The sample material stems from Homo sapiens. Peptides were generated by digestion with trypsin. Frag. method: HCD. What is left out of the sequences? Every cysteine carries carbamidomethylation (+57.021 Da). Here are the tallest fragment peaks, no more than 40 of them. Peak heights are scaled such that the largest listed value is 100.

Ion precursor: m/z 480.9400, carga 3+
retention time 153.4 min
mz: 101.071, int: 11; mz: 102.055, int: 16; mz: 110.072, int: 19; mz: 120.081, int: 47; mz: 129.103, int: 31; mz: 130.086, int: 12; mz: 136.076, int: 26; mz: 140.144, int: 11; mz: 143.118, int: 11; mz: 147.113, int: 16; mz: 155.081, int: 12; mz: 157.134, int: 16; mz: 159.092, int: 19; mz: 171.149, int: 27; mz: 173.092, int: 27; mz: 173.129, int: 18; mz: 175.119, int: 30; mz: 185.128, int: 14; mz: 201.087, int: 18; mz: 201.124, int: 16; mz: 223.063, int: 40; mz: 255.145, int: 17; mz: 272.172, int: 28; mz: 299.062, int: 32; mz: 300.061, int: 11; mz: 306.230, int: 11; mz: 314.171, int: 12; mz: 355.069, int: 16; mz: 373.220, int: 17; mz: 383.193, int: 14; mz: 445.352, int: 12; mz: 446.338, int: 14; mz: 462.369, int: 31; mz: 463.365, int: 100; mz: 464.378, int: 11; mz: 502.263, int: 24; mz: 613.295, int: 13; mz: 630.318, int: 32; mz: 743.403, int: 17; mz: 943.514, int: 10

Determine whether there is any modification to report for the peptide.
None to report.

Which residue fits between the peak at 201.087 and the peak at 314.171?
Spacing 113.084 -> leucine or isoleucine (L/I), residue mass 113.084.

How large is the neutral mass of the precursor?
1439.798 Da, where the mass equals 3 times (m/z − 1.00728).

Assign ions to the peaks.
175.12: y1 +R
272.17: y2 +P
373.22: y3 +T
502.26: y4 +E
630.32: y5 +Q
743.40: y6 +L
943.51: y8 +SL
201.09: b2 +AE
314.17: b3 +L
255.15: y2-NH3
613.30: y5-NH3
173.09: a2
101.07: imm. Q
102.06: imm. E

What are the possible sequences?
1. AELALSLLQETPR, probability 99%

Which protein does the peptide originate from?
E3 ubiquitin-protein ligase RNF31 (RNF31, Q96EP0), residues 659 to 671.